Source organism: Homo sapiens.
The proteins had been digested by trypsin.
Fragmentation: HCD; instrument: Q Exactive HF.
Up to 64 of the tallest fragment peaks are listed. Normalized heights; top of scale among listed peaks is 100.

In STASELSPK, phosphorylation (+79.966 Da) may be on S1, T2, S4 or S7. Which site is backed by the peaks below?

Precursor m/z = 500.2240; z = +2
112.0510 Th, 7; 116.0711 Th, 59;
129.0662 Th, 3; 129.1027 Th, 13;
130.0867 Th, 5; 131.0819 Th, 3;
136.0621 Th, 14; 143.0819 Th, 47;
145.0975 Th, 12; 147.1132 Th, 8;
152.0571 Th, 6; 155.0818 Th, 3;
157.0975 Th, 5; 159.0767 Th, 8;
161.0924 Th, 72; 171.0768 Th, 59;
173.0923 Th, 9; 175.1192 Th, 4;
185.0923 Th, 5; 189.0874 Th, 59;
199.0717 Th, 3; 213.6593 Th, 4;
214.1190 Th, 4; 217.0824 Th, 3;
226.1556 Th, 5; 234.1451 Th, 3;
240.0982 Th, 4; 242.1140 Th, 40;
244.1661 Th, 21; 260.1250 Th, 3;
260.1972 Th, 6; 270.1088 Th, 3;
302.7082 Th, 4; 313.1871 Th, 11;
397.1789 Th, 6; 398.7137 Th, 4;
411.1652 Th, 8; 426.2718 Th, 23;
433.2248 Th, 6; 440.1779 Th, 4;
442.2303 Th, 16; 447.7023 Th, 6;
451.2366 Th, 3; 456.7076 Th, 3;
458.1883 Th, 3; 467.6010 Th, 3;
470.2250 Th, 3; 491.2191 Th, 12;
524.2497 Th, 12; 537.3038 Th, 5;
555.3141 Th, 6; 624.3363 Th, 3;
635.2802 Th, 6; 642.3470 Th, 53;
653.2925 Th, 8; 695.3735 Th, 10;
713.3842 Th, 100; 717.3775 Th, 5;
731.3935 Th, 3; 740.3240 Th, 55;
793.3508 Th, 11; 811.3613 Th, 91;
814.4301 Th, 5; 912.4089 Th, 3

The site turns out to be S7: STASELS(+79.97)PK. The ions y3 at 411.1652, y4 at 524.2497 and y5 at 653.2925 fit S7 and not S4. A modification at S7 accounts for b2 at 189.0874, y6 at 740.3240 and y7 at 811.3613, whereas one at T2 does not. The signal assigned to b2 at 189.0874, y6 at 740.3240 and y7 at 811.3613 is compatible with S7 and not with S1.

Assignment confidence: almost certain, 99%
Peaks accounted for:
  129.1027 y1-H2O
  130.0867 y1-NH3
  131.0819 int. AS-CO
  145.0975 int. TA-CO
  147.1132 y1
  155.0818 int. TA-H2O
  159.0767 int. AS
  161.0924 a2
  171.0768 b2-H2O
  173.0923 int. TA
  189.0874 b2
  199.0717 int. SE-H2O
  217.0824 int. SE
  226.1556 y2-H2O
  242.1140 b3-H2O
  244.1661 y2
  260.1250 b3
  313.1871 y3-H3PO4
  397.1789 y7-H2O++
  411.1652 y3
  426.2718 y4-H3PO4
  447.7023 y8-H2O++
  451.2366 p-H3PO4++
  456.7076 y8++
  458.1883 b5-H2O
  491.2191 p-H2O++
  524.2497 y4
  555.3141 y5-H3PO4
  635.2802 y5-H2O
  642.3470 y6-H3PO4
  653.2925 y5
  713.3842 y7-H3PO4
  740.3240 y6
  793.3508 y7-H2O
  811.3613 y7
  814.4301 y8-H3PO4
  912.4089 y8